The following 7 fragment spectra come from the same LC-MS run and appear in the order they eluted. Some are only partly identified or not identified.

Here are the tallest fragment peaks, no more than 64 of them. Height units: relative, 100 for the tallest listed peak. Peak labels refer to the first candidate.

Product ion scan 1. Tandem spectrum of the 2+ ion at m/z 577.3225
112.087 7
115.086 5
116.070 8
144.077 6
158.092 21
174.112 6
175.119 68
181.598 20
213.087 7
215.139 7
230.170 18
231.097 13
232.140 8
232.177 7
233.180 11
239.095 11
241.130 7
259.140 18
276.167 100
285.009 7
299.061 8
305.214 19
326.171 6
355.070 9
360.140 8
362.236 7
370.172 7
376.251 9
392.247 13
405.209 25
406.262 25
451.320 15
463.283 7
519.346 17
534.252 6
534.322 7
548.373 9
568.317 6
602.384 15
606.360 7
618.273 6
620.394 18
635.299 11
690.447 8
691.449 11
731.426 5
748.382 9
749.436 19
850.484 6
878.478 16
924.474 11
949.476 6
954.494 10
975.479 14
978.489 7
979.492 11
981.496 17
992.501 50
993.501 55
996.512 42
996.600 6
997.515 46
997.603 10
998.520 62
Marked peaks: 112.087 R-NH3 immonium | 158.092 y1-NH3 | 175.119 y1 | 259.140 y2-NH3 | 276.167 y2 | 305.214 tag ion | 360.140 internal TEE | 405.209 y3 | 406.262 b1 | 519.346 b2 | 534.252 y4 | 568.317 prec-H2O(2+) | 602.384 b3-H2O | 618.273 y5-NH3 | 620.394 b3 | 635.299 y5 | 731.426 b4-H2O | 748.382 y6 | 749.436 b4 | 850.484 a5 | 878.478 b5
Peptide call: [+304.2071]-TLTEETR
ID confidence: 99%
Chemical formula: C42[13C]7H85N11[15N]2O18
Matched intensity: 41%
Source protein: ATPase family AAA domain-containing protein 3A (Atad3a, Q925I1)
Residues: 117-123
Residues the ladder does not order: none

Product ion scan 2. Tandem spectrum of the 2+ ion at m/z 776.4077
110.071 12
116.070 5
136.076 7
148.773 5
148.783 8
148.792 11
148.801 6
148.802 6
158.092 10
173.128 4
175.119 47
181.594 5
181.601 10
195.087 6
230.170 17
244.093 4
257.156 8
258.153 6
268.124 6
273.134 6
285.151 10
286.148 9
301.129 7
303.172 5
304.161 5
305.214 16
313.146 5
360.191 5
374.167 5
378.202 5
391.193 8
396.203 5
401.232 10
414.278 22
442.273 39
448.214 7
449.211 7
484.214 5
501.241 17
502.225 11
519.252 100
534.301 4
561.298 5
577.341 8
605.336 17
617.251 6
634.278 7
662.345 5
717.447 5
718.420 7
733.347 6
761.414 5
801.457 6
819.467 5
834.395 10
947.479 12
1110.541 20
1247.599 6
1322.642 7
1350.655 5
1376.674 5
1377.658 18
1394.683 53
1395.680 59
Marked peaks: 110.071 H immonium | 136.076 Y immonium | 158.092 y1-NH3 | 175.119 y1 | 244.093 internal DQ | 286.148 y2-H2O | 304.161 y2 | 305.214 tag ion | 360.191 internal YLT-H2O | 374.167 y3-NH3 | 378.202 internal YLT | 391.193 y3 | 414.278 a1 | 442.273 b1 | 501.241 y4-H2O | 502.225 y4-NH3 | 519.252 y4 | 577.341 a2 | 605.336 b2 | 617.251 y5-NH3 | 634.278 y5 | 718.420 b3 | 733.347 y6 | 801.457 b4-H2O | 819.467 b4 | 834.395 y7 | 947.479 y8 | 1110.541 y9
Peptide call: [+304.2071]-HYLTVDQSER
ID confidence: 99%
Chemical formula: C61[13C]7H107N17[15N]2O22
Matched intensity: 55%
Residues the ladder does not order: none

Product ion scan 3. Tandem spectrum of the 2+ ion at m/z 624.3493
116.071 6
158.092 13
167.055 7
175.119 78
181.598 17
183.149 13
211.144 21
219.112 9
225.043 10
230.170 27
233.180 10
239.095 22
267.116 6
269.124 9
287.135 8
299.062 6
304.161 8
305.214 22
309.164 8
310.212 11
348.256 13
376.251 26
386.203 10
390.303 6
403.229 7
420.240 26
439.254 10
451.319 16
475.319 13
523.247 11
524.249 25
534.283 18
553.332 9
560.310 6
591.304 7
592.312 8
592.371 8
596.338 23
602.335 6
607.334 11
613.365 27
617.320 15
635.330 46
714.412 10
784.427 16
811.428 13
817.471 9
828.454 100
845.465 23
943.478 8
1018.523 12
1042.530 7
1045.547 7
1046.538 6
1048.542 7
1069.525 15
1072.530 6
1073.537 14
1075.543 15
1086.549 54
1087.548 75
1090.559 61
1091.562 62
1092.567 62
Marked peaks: 158.092 y1-NH3 | 175.119 y1 | 287.135 y2-NH3 | 304.161 y2 | 305.214 tag ion | 310.212 internal PLV | 386.203 y3-NH3 | 403.229 y3 | 420.240 b1 | 439.254 internal PLVE | 534.283 b2 | 596.338 y5-NH3 | 607.334 a3 | 613.365 y5 | 617.320 b3-H2O | 635.330 b3 | 714.412 y6 | 811.428 y7-NH3 | 817.471 a5 | 828.454 y7 | 845.465 b5
Peptide call: [+304.2071]-DNTPLVER
ID confidence: 99%
Chemical formula: C47[13C]7H91N13[15N]2O18
Matched intensity: 39%
Source protein: Signal recognition particle subunit SRP68 (Srp68, Q8BMA6)
Residues: 548-555
Residues the ladder does not order: P4-L5

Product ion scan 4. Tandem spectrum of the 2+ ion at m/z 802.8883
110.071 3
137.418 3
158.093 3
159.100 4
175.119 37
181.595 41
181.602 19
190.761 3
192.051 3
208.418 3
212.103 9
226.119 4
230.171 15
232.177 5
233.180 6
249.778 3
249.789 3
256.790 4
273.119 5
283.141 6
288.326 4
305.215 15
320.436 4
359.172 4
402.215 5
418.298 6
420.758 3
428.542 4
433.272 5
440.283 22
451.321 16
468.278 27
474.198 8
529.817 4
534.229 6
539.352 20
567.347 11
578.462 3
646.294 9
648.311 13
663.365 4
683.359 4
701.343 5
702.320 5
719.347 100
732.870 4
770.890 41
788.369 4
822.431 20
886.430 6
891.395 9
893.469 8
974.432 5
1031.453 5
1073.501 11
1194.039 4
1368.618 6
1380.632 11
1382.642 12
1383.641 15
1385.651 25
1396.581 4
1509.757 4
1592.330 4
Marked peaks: 158.093 y1-NH3 | 175.119 y1 | 273.119 y2-NH3 | 283.141 internal APN | 305.215 tag ion | 359.172 internal PNF | 440.283 a1 | 468.278 b1 | 474.198 internal PNFD | 534.229 y4-NH3 | 539.352 a2 | 567.347 b2 | 648.311 y5 | 701.343 y6-H2O | 702.320 y6-NH3 | 719.347 y6 | 770.890 prec-CH4SO(2+) | 822.431 b5-CH4SO | 886.430 b5 | 891.395 y8 | 893.469 b6-CH4SO | 974.432 y9-CH4SO | 1073.501 y10-CH4SO
Peptide call: [+304.2071]-YVM[+15.9949]GDAPNFDR
ID confidence: 99%
Chemical formula: C64[13C]7H106N16[15N]2O22S
Matched intensity: 56%
Source protein: Glutathione S-transferase Mu 3 (Gstm3, P19639)
Residues: 33-43
Residues the ladder does not order: G4-D5, P7-D10

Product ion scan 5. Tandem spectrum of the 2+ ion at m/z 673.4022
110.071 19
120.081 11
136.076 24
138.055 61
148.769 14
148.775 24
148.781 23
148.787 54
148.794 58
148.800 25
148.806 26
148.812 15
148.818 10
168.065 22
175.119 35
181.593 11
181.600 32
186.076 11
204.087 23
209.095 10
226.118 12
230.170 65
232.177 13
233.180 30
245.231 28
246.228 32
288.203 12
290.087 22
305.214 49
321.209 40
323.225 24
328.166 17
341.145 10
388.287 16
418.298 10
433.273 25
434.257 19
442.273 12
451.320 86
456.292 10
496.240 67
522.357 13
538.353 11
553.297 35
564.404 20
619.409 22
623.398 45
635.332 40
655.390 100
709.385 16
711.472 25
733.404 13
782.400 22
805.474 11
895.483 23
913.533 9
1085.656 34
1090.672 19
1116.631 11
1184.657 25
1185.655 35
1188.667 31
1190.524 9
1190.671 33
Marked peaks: 120.081 F immonium | 305.214 tag ion | 434.257 b1 | 451.320 y1 | 538.353 y2 | 619.409 y3-H2O | 709.385 b4 | 895.483 b6
Peptide call: [+304.2071]-EFGAVSK[+304.2071]
ID confidence: 65%

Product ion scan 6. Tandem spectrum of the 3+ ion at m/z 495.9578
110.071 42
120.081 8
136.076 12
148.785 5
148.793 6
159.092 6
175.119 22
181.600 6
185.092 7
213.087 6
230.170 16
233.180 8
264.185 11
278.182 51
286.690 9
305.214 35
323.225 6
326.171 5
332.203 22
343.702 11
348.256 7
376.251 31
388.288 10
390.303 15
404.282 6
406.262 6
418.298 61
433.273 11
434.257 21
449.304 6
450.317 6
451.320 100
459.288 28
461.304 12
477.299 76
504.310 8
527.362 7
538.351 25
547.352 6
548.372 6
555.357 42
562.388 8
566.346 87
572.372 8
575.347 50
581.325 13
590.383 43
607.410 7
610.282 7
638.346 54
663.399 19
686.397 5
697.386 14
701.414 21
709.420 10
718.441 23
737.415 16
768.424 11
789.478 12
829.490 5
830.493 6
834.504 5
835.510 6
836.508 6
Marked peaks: 305.214 tag ion | 348.256 a1 | 376.251 b1 | 449.304 a2 | 451.320 y1 | 459.288 b2-H2O | 477.299 b2 | 562.388 a3 | 566.346 y2 | 572.372 b3-H2O | 590.383 b3 | 697.386 y3 | 701.414 b4-NH3 | 718.441 b4 | 768.424 y4 | 789.478 b5
Peptide call: [+304.2071]-ATLQAMDK[+304.2071]
ID confidence: 99%
Chemical formula: C52[13C]14H114N12[15N]4O19S
Matched intensity: 42%
Source protein: Kynurenine--oxoglutarate transaminase 1 (Kyat1, Q8BTY1)
Residues: 406-413
Residues the ladder does not order: none

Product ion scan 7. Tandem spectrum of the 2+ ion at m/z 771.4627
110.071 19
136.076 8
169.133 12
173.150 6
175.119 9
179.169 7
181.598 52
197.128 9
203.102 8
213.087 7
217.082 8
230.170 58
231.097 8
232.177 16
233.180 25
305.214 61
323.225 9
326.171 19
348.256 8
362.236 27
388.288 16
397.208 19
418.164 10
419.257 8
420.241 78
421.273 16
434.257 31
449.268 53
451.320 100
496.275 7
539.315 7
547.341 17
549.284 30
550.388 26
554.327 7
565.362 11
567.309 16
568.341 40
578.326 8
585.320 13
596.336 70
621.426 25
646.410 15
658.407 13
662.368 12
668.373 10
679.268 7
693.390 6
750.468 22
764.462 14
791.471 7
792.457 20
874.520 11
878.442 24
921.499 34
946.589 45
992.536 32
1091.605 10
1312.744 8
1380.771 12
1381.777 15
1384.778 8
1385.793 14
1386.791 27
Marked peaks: 169.133 internal PV-CO | 197.128 internal PV | 305.214 tag ion | 326.171 internal PVE | 362.236 b1 | 397.208 internal PVEA | 421.273 a2 | 449.268 b2 | 451.320 y1 | 496.275 internal PVEAV | 550.388 y2 | 568.341 a3 | 578.326 b3-H2O | 596.336 b3 | 621.426 y3 | 693.390 b4 | 750.468 y4 | 764.462 a5 | 792.457 b5 | 921.499 b6 | 946.589 y6 | 992.536 b7 | 1091.605 b8
Peptide call: [+304.2071]-GSFPVEAVK[+304.2071]
ID confidence: 99%
Chemical formula: C59[13C]14H118N12[15N]4O19
Matched intensity: 50%
Source protein: Pyruvate kinase PKLR (Pklr, P53657)
Residues: 411-419
Residues the ladder does not order: none

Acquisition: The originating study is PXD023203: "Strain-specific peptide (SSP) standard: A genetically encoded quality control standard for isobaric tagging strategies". The sample was obtained from Mus musculus. Conditions of this sample: material: liver; mixed channels: liver from 8 mouse strains (129S1/SvImJ, A/J, C57BL/6J, CAST/EiJ, NOD/ShiLtJ, NZO/HlLtJ, PWK/PhJ, WSB/EiJ). Protein cleavage by trypsin. Spectra were recorded on Orbitrap Eclipse using HCD fragmentation.